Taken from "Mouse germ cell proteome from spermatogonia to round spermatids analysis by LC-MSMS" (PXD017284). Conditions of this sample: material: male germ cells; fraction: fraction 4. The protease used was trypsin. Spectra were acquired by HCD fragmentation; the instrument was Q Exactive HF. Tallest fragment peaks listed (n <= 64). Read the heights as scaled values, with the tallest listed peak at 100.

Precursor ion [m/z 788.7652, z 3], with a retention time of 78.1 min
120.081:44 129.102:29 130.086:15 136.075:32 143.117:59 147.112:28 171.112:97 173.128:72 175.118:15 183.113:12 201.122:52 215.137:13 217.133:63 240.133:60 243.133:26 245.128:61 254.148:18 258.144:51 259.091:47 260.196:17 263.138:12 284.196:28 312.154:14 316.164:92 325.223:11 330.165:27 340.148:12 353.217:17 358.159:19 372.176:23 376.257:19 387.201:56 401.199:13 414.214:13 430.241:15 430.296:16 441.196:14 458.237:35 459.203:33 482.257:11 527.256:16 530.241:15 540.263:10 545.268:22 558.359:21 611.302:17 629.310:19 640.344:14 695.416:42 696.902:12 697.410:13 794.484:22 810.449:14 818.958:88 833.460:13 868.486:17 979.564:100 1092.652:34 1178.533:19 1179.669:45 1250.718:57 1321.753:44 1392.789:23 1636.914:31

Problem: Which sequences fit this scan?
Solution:
1) VASLEEVPFAAASIGQVHQGLLK (99%)

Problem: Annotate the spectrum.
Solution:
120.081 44 immonium F
129.102 29 y1-H2O+
130.086 15 y1-NH3+
136.075 32 ?
143.117 59 a2+
147.112 28 y1+
171.112 97 b2+
173.128 72 int(SL-CO)
175.118 15 ?
183.113 12 int(SL-H2O)
201.122 52 int(SL)
215.137 13 int(LE-CO)
217.133 63 int(PF-CO)
240.133 60 b3-H2O+
243.133 26 int(LE)
245.128 61 int(PF)
254.148 18 ?
258.144 51 b3+
259.091 47 int(EE)
260.196 17 y2+
263.138 12 ?
284.196 28 int(GLL)
312.154 14 int(SLE-H2O)
316.164 92 int(PFA)
325.223 11 ?
330.165 27 int(SLE)
340.148 12 int(EEV-H2O)
353.217 17 b4-H2O+
358.159 19 int(EEV)
372.176 23 int(LEE)
376.257 19 ?
387.201 56 int(PFAA)
401.199 13 int(ASLE)
414.214 13 ?
430.241 15 ?
430.296 16 y4+
441.196 14 ?
458.237 35 int(PFAAA)
459.203 33 ?
482.257 11 b5-H2O+
527.256 16 ?
530.241 15 ?
540.263 10 ?
545.268 22 int(PFAAAS)
558.359 21 y5+
611.302 17 b6-H2O+
629.310 19 b6+
640.344 14 ?
695.416 42 y6+
696.902 12 y14++
697.410 13 y14++ iso1
794.484 22 y7+
810.449 14 y16-NH3++
818.958 88 y16++
833.460 13 ?
868.486 17 y17++
979.564 100 y9+
1092.652 34 y10+
1178.533 19 ?
1179.669 45 y11+
1250.718 57 y12+
1321.753 44 y13+
1392.789 23 y14+
1636.914 31 y16+

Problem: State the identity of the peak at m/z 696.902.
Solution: Identity of m/z 696.902: y14++ - the last 14 residues (AAASIGQVHQGLLK), charge 2+.

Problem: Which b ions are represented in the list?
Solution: b2, b3 and b6.